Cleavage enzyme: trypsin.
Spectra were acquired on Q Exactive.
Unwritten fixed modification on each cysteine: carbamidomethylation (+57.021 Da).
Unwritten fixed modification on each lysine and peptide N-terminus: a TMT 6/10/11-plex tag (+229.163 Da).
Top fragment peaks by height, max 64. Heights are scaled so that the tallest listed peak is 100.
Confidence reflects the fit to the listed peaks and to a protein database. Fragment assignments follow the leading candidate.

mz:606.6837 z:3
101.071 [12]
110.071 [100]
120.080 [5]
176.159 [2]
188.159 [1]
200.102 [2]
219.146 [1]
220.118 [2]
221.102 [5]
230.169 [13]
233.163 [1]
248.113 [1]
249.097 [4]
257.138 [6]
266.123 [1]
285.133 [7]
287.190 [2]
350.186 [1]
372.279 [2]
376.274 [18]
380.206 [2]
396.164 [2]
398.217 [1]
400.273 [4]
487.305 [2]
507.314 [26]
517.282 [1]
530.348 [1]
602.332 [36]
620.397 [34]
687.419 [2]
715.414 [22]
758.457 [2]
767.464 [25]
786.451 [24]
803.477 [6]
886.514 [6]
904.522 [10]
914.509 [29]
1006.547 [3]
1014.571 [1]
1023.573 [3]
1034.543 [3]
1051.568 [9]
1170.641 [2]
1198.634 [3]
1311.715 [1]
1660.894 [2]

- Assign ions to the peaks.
  m/z 376.274: y1
m/z 507.314: y2
m/z 620.397: y3
m/z 767.464: y4
m/z 904.522: y5
m/z 287.190: b1
m/z 400.273: b2
m/z 487.305: b3
m/z 602.332: b4
m/z 715.414: b5
m/z 786.451: b6
m/z 914.509: b7
m/z 1051.568: b8
m/z 1198.634: b9
m/z 1311.715: b10
m/z 1034.543: b8-NH3
m/z 517.282: b8-H2O 2+
m/z 372.279: a2
m/z 687.419: a5
m/z 758.457: a6
m/z 886.514: a7
m/z 1023.573: a8
m/z 1170.641: a9
m/z 200.102: internal AQ
m/z 257.138: internal HF-CO
m/z 266.123: internal QH
m/z 285.133: internal HF
m/z 398.217: internal HFL
m/z 101.071: Q immonium
m/z 110.071: H immonium
m/z 120.080: F immonium
m/z 230.169: intact tag

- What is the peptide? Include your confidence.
  GISDLAQHFLMK (prob. 99%)

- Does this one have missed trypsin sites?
  Missed cleavages: none.

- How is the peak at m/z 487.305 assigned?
  m/z 487.305 = b3; the first 3 residues (GIS), charge 1+.

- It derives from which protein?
  T-complex protein 1 subunit gamma (NEMVEDRAFT_v1g237354, A7SLL4), residues 292 to 303 (not unique: other genes encoding it, 1).